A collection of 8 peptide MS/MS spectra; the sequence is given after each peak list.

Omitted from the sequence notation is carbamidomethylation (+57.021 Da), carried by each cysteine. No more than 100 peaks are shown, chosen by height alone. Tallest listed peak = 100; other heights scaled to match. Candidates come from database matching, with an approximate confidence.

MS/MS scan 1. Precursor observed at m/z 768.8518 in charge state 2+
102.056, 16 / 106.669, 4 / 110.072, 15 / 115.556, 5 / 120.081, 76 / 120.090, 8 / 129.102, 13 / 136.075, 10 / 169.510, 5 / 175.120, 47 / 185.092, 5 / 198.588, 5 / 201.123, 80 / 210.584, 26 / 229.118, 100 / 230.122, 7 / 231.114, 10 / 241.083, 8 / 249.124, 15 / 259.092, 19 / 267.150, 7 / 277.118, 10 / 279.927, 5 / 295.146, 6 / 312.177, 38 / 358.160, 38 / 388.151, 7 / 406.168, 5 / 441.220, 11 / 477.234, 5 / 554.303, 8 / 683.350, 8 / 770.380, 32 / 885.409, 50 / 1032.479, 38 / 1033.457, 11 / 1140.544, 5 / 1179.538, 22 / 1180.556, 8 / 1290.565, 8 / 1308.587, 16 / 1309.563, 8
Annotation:
175.120: y1
312.177: y2
441.220: y3
554.303: y4
683.350: y5
885.409: y7
1032.479: y8
1179.538: y9
1308.587: y10
229.118: b2
358.160: b3
295.146: y2-17
1290.565: y10-18
201.123: a2
241.083: internal EE-18
249.124: internal EF-28
259.092: internal EE
277.118: internal EF
102.056: Imm-E
110.072: Imm-H
120.081: Imm-F
230.122: b2+i
Top candidate: VEEFFDSEIEHR
How sure: confident
Calculated monoisotopic mass: 1535.6892 Da | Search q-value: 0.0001 | Source protein: Ferric uptake regulation protein (fur, Q0K703) | Residues the ladder does not order: V1-E2, D6-S7

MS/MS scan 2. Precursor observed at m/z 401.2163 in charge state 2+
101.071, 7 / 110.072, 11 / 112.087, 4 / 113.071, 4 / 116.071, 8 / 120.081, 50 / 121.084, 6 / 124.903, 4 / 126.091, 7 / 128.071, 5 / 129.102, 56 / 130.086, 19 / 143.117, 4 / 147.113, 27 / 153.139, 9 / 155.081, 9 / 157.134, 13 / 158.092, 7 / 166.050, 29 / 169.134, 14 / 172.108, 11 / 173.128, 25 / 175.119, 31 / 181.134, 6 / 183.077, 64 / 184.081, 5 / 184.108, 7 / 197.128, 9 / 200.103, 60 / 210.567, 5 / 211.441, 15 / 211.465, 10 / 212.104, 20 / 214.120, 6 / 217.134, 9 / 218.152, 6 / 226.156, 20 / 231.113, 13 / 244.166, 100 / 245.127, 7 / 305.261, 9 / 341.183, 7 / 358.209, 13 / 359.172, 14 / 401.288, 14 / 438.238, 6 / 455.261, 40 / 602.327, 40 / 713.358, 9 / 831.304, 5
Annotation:
147.113: y1
244.166: y2
358.209: y3
455.261: y4
602.327: y5
200.103: b2
129.102: y1-18
130.086: y1-17
226.156: y2-18
341.183: y3-17
438.238: y4-17
713.358: y6-17
183.077: b2-17
172.108: a2
184.108: internal PN-28
212.104: internal PN
217.134: internal FP-28
245.127: internal FP
359.172: internal FPN
101.071: Imm-Q
120.081: Imm-F
121.084: Imm-F+i
184.081: b2-17+i
Top candidate: AQFPNPK
How sure: confident
Calculated monoisotopic mass: 800.4181 Da | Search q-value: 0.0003 | Source protein: Acriflavin resistance protein A (H16_A3729, Q0K5D6) | Residues the ladder does not order: A1-Q2

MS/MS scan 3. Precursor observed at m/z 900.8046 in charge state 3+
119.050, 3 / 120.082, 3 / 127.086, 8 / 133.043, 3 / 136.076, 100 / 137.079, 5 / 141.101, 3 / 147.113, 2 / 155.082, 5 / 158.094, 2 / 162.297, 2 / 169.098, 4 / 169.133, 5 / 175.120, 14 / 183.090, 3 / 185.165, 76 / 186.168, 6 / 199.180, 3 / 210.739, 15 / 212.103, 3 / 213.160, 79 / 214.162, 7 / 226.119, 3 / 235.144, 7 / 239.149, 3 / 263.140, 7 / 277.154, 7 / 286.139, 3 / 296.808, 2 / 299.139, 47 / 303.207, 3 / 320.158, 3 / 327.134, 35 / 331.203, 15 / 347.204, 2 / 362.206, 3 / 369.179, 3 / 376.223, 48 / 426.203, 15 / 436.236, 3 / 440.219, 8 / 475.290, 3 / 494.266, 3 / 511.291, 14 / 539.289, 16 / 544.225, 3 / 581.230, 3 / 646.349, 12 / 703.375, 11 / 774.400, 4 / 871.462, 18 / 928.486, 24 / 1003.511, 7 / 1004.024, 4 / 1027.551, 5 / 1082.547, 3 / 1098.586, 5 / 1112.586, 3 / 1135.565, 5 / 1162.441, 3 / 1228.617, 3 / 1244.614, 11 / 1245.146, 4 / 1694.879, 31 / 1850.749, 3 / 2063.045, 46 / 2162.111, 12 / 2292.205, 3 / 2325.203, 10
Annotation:
175.120: y1
347.204: y3
646.349: y6
703.375: y7
774.400: y8
871.462: y9
436.236: y9(2+)
928.486: y10
1027.551: y11
1098.586: y12
1694.879: y17
1003.511: y20(2+)
2063.045: y21
2162.111: y22
2325.203: y23
1244.614: y24(2+)
213.160: b2
376.223: b3
539.289: b4
158.094: y1-17
185.165: a2
511.291: a4
127.086: internal GP-28
141.101: internal PA-28
155.082: internal GP
169.098: internal PA
226.119: internal GPA
235.144: internal YV-28
263.140: internal YV
277.154: internal IY
299.139: internal YY-28
320.158: internal YVG
327.134: internal YY
369.179: internal GPVD
426.203: internal YYV
440.219: internal IYY
136.076: Imm-Y
137.079: Imm-Y+i
186.168: a2+i
214.162: b2+i
Top candidate: VIYYVGPVDPVRDEAVGPAGPTTATR
How sure: confident
Calculated monoisotopic mass: 2699.3919 Da | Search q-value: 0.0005 | Source protein: Fumarate hydratase class I (fumA, Q0K8Q6) | Residues the ladder does not order: V1-I2, P7-D9, P10-E14, P21-T23, A24-T25

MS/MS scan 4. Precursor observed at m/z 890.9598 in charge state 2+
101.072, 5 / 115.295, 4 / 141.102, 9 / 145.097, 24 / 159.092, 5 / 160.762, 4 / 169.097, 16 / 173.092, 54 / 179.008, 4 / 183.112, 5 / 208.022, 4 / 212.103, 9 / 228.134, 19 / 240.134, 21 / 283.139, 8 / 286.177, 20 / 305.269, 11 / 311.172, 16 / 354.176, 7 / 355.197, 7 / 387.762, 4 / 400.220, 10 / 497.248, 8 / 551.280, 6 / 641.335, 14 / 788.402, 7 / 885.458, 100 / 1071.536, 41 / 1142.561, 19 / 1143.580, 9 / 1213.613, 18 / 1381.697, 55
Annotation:
641.335: y6
788.402: y7
885.458: y8
1071.536: y9
1142.561: y10
1213.613: y11
1381.697: y13
173.092: b2
286.177: b3
400.220: b4
551.280: b6-17
145.097: a2
141.102: internal PA-28
169.097: internal PA
212.103: internal NP
228.134: internal LN
240.134: internal PAA
283.139: internal NPA
311.172: internal PAAA
354.176: internal NPAA
497.248: internal PAAAW
159.092: Imm-W
Top candidate: TALNPAAAWPFPTGNRP
How sure: confident
Calculated monoisotopic mass: 1779.9057 Da | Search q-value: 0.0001 | Source protein: Histone (H16_A3178, Q0K6W8) | Residues the ladder does not order: T1-A2, P5-A6, P12-P17

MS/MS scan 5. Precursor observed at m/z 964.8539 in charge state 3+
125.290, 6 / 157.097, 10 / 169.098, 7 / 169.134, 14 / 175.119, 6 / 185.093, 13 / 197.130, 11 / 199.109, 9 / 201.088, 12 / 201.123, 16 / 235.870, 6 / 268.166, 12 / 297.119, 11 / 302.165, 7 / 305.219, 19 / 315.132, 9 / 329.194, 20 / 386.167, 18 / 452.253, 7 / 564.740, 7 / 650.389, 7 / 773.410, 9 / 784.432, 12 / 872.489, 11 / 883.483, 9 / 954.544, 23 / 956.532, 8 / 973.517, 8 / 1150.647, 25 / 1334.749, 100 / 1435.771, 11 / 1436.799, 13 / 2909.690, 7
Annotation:
175.119: y1
329.194: y3
784.432: y7
883.483: y8
954.544: y9
1150.647: y11
1334.749: y13
1435.771: y14
201.088: b2
315.132: b4
386.167: b5
297.119: b4-18
157.097: internal VG
169.098: internal AP
169.134: internal PV-28
185.093: internal PS
197.130: internal PV
199.109: internal TP
201.123: internal VT
268.166: internal PVA
452.253: internal PSPVA
Top candidate: AEGGAPPPPEVGVVTVTPSPVAVVNELPGR
How sure: probable
Calculated monoisotopic mass: 2891.5393 Da | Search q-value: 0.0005 | Source protein: Acriflavin resistance protein A (H16_A3729, Q0K5D6) | Residues the ladder does not order: A1-E2, P6-V16, P18-S19, P20-V21, V24-L27, P28-G29

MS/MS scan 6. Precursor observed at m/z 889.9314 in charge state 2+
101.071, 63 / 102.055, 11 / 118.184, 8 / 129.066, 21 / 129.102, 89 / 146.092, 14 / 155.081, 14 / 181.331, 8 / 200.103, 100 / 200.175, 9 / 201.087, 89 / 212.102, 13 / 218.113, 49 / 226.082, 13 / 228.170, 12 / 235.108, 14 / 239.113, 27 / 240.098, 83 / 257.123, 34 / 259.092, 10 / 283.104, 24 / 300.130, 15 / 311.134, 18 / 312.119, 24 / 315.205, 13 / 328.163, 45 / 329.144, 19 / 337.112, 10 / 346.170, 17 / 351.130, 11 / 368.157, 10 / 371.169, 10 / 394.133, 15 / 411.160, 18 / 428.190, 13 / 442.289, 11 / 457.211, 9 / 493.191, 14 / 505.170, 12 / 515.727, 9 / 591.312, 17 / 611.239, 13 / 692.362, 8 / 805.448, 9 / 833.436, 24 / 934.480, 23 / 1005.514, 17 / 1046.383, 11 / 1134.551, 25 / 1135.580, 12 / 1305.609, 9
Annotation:
218.113: y2
346.170: y3
228.170: b2
315.205: b3
591.312: b5
833.436: b7
934.480: b8
1005.514: b9
1134.551: b10
1305.609: b12
200.103: y2-18
201.087: y2-17
328.163: y3-18
329.144: y3-17
457.211: y4-17
200.175: a2
300.130: internal GNQ
428.190: internal GNQQ
493.191: internal SFEE
101.071: Imm-Q
102.055: Imm-E
Top candidate: KVSFEELTAEGNQQQA
How sure: confident
Calculated monoisotopic mass: 1777.8483 Da | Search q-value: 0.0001 | Source protein: Trigger factor (tig, Q0KBK5) | Residues the ladder does not order: K1-V2, F4-E5, E6-L7, G11-N12, Q15-A16

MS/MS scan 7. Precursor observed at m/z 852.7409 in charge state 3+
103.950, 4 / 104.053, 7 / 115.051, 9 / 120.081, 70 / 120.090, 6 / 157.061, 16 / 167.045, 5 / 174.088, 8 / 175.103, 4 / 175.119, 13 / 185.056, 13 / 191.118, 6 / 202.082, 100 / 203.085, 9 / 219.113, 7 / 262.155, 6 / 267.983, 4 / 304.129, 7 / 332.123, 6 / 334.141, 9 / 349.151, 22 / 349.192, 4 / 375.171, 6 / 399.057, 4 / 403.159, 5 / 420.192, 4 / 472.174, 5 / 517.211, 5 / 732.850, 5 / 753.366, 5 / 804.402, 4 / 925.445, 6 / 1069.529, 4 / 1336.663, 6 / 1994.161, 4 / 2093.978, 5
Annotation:
175.119: y1
262.155: y2
753.366: y6
925.445: y8
1336.663: y13
202.082: b2
349.151: b3
420.192: b4
185.056: b2-17
332.123: b3-17
403.159: b4-17
517.211: b5-18
174.088: a2
115.051: internal GG
191.118: internal FA-28
219.113: internal FA
334.141: internal FAD
104.053: Imm-M
120.081: Imm-F
203.085: b2+i
Top candidate: SNFADMGNIGGRPAGSVTAACFLSR
How sure: probable
Calculated monoisotopic mass: 2555.2009 Da | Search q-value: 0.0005 | Source protein: Probable cytosol aminopeptidase (pepA, Q0K7F5) | Residues the ladder does not order: S1-N2, D5-R12, P13-V17, T18-A19, A20-L23

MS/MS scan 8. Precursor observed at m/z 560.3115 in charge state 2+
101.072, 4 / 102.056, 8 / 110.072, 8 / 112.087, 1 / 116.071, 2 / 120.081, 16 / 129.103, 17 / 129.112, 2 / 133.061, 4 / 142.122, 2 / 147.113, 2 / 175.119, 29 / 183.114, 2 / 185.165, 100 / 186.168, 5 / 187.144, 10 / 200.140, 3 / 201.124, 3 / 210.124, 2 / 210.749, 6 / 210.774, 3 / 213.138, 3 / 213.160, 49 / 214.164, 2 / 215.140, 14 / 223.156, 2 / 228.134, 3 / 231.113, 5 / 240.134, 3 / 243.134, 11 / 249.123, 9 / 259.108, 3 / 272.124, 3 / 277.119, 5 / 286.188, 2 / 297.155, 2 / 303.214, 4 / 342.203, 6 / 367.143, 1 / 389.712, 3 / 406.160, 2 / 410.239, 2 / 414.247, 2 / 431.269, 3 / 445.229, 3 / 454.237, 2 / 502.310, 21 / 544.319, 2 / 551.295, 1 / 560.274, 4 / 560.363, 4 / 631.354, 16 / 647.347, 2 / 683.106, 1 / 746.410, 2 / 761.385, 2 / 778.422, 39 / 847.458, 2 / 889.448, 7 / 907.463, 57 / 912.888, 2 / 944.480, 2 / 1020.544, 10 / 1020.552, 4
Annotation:
175.119: y1
303.214: y2
431.269: y3
502.310: y4
631.354: y5
778.422: y6
389.712: y6(2+)
907.463: y7
454.237: y7(2+)
1020.544: y8
213.160: b2
342.203: b3
286.188: y2-17
414.247: y3-17
889.448: y7-18
445.229: y7-18(2+)
185.165: a2
215.140: internal LE-28
243.134: internal LE
249.123: internal EF-28
259.108: internal EF-18
277.119: internal EF
406.160: internal EFE
101.072: Imm-Q
102.056: Imm-E
112.087: Imm-R-17
120.081: Imm-F
129.112: Imm-R
186.168: a2+i
214.164: b2+i
Top candidate: VLEFEAQKR
How sure: confident
Calculated monoisotopic mass: 1118.6084 Da | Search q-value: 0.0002 | Source protein: 3-hydroxyacyl-[acyl-carrier-protein] dehydratase FabZ (fabZ, Q0KA27) | Residues the ladder does not order: none

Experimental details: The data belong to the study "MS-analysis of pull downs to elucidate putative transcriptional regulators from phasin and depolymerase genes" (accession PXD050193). The sample originates from Cupriavidus necator H16. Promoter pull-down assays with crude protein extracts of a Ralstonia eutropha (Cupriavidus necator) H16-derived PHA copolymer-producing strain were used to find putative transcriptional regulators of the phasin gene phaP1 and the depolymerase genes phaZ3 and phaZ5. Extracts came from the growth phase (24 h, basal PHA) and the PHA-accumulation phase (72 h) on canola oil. Biotinylated promoter DNA on streptavidin magnetic beads pulled down proteins from French-press lysates. Eluates were separated by SDS-PAGE, then in-gel reduced, alkylated and trypsin-digested, and desalted on C18 StageTips. Analysis used a 50 cm C18 nanoLC column on a Q Exactive HF, DDA top10 HCD. Cleaved with trypsin. Instrument used: Q Exactive HF. Charge deconvolution was applied to those fragments whose charge was readable.